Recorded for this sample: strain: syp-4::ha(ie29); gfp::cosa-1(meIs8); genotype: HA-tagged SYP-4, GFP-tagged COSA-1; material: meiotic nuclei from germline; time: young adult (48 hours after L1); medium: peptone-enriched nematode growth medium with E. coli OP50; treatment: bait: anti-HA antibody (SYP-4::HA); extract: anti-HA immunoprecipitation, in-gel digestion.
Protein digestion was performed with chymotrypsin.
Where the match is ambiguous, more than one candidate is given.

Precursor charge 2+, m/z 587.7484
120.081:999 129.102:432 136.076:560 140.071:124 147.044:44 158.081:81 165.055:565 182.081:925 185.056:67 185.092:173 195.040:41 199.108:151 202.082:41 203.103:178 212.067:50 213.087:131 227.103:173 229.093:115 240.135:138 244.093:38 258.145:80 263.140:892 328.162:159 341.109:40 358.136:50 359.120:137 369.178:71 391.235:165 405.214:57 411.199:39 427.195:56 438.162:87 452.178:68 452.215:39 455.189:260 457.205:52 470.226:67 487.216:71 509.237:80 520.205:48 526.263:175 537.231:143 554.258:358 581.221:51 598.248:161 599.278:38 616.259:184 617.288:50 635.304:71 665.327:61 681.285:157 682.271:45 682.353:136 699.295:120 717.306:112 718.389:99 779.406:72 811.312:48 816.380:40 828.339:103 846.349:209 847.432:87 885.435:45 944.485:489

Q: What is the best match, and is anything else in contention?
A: DNEKETEFY 99%

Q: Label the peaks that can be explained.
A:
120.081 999 immonium F
129.102 432 unassigned
136.076 560 immonium Y
140.071 124 unassigned
147.044 44 unassigned
158.081 81 unassigned
165.055 565 unassigned
182.081 925 y1
185.056 67 unassigned
185.092 173 unassigned
195.040 41 unassigned
199.108 151 unassigned
202.082 41 a2
203.103 178 unassigned
212.067 50 b2-H2O
213.087 131 unassigned
227.103 173 unassigned
229.093 115 unassigned
240.135 138 unassigned
244.093 38 unassigned
258.145 80 unassigned
263.140 892 unassigned
328.162 159 unassigned
341.109 40 b3-H2O
358.136 50 unassigned
359.120 137 b3
369.178 71 unassigned
391.235 165 unassigned
405.214 57 unassigned
411.199 39 unassigned
427.195 56 unassigned
438.162 87 unassigned
452.178 68 unassigned
452.215 39 unassigned
455.189 260 unassigned
457.205 52 unassigned
470.226 67 unassigned
487.216 71 b4
509.237 80 unassigned
520.205 48 unassigned
526.263 175 unassigned
537.231 143 unassigned
554.258 358 unassigned
581.221 51 unassigned
598.248 161 b5-H2O
599.278 38 unassigned
616.259 184 b5
617.288 50 unassigned
635.304 71 unassigned
665.327 61 unassigned
681.285 157 unassigned
682.271 45 unassigned
682.353 136 unassigned
699.295 120 b6-H2O
717.306 112 b6
718.389 99 unassigned
779.406 72 unassigned
811.312 48 unassigned
816.380 40 y6
828.339 103 b7-H2O
846.349 209 b7
847.432 87 unassigned
885.435 45 unassigned
944.485 489 unassigned

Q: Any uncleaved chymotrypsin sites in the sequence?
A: Cleavage did not occur after F8; the total is 1.

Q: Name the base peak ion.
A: The ion observed at m/z 120.081 is immonium F. It represents the immonium ion of phenylalanine.

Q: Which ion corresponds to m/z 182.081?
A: The ion at m/z 182.081 is y1, corresponding to the last residue (Y), charge 1+.

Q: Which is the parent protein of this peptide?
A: Vitellogenin-6 (vit-6, P18948), residues 1483 to 1491.